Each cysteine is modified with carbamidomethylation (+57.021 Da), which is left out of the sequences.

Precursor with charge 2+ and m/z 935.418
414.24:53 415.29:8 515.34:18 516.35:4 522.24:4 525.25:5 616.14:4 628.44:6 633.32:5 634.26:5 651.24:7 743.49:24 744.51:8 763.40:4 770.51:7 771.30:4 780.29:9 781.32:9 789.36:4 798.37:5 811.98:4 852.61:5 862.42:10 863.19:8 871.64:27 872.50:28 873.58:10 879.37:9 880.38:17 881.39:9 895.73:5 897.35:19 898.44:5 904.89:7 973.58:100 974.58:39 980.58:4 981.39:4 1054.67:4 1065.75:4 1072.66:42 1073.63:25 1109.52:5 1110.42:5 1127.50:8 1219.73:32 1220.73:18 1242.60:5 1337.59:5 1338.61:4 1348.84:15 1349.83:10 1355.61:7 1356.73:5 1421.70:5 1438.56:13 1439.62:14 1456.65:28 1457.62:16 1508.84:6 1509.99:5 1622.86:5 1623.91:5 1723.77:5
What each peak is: {"414.24": "y4+", "515.34": "y5+ +T", "628.44": "y6+ +L", "743.49": "y7+ +D", "872.50": "y8+ +E", "973.58": "y9+ +T", "1072.66": "y10+ +V", "1219.73": "y11+ +F", "1348.84": "y12+ +E", "1508.84": "y13+ +C", "1622.86": "y14+ +N", "811.98": "y14++", "522.24": "b4+", "651.24": "b5+ +E", "798.37": "b6+ +F", "897.35": "b7+ +V", "1127.50": "b9+ +TE", "1242.60": "b10+ +D", "1355.61": "b11+ +L", "1456.65": "b12+ +T", "1723.77": "b15+ +PGL", "1054.67": "y10-H2O+", "633.32": "b5-H2O+", "780.29": "b6-H2O+", "879.37": "b7-H2O+", "880.38": "b7-NH3+", "1109.52": "b9-H2O+", "1337.59": "b11-H2O+", "1438.56": "b12-H2O+", "1439.62": "b12-NH3+", "415.29": "y4+ isotope", "516.35": "y5+ isotope", "744.51": "y7+ isotope", "873.58": "y8+ isotope", "881.39": "b7-NH3+ isotope", "898.44": "b7+ isotope", "974.58": "y9+ isotope", "1073.63": "y10+ isotope", "1220.73": "y11+ isotope", "1349.83": "y12+ isotope", "1356.73": "b11+ isotope", "1457.62": "b12+ isotope", "1509.99": "y13+ isotope", "1623.91": "y14+ isotope"}
Peptide call: SCNCEFVTEDLTPGLK
Certainty: 0.99
PTMs: only the fixed ones
Molecular formula: C78H124N20O29S2
Theoretical neutral mass: 1868.8285 Da
Explained intensity: 84%
Backbone bonds with an ion: 12 of 15
Neutral mass: 1868.821 Da
Order not fixed by the main ion series: S1-C2, P13-L15

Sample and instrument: Species in the dataset: Mus musculus and Rattus norvegicus. Experimental condition: material: brain membrane fraction; treatment: affinity purification with anti-NRX1A; method: Orbitrap Elite, CID top10. Proteins were cut into peptides with trypsin. Precursors were fragmented using CID. MS2 resolution: low (0.5 m/z tolerance).